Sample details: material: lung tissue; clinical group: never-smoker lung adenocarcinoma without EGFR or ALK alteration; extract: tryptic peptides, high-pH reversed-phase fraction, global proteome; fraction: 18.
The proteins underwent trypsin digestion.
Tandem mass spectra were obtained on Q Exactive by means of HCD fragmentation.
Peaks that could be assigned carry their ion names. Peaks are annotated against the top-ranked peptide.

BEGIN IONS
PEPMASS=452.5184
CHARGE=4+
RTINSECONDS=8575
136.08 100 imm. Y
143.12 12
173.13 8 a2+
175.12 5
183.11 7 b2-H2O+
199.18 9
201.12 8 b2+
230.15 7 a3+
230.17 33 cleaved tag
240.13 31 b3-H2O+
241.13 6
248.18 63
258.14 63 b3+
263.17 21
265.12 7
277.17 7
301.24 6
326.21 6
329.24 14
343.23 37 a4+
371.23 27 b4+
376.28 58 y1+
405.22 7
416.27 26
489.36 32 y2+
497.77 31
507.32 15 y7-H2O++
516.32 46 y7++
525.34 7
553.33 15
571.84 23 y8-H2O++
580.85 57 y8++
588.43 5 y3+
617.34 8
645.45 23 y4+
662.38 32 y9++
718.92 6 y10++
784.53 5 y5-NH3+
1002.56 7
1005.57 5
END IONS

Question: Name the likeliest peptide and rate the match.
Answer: ISGLIYEETRGVLK(+229.16), firm, 99%

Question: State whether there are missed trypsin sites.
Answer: The missed-cleavage count is 1, with no cut after R10.

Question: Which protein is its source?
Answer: Histone H4 (H4C1, P62805), residues 47 to 60.